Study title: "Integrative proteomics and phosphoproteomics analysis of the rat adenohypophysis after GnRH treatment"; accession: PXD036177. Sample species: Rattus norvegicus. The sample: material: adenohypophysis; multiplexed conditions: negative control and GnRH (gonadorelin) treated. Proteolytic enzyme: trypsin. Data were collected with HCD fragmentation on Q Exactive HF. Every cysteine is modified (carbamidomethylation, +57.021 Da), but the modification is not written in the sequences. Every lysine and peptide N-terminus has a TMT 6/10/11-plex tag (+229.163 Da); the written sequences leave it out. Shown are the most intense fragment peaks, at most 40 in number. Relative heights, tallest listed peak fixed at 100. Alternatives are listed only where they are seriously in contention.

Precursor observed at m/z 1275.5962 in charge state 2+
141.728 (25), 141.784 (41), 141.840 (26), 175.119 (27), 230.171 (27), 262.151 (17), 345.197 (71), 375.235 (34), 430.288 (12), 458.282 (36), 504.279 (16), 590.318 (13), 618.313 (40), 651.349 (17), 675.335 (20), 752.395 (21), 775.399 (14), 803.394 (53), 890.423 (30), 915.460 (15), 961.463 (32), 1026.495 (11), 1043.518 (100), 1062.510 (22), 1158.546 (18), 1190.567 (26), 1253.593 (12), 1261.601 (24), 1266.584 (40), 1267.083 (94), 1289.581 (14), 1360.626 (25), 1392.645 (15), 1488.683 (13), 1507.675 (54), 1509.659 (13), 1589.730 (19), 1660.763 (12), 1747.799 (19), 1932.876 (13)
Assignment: DLCGQSATQAMDQYTFELSR [near certain]
Formula: C104[13C]4H169N28[15N]O38S2
Precursor error: +1.9 ppm
Bond coverage: 19 of 19
Protein match: Vitamin D-binding protein (Gc, P04276)
Organism: Rattus norvegicus
Measured neutral mass: 2549.178 Da
Stretches of unproven order: none
Ions assigned:
- 175.119: y1
- 230.171: intact tag
- 262.151: y2
- 345.197: b1
- 375.235: y3
- 430.288: a2
- 458.282: b2
- 504.279: y4
- 590.318: a3
- 618.313: b3
- 651.349: y5
- 675.335: b4
- 752.395: y6
- 775.399: a5
- 803.394: b5
- 890.423: b6
- 915.460: y7
- 961.463: b7
- 1026.495: y8-17
- 1043.518: y8
- 1062.510: b8
- 1158.546: y9
- 1190.567: b9
- 1261.601: b10
- 1266.584: p-18^2
- 1267.083: p-17^2
- 1289.581: y10
- 1360.626: y11
- 1392.645: b11
- 1488.683: y12
- 1507.675: b12
- 1589.730: y13
- 1660.763: y14
- 1747.799: y15
- 1932.876: y17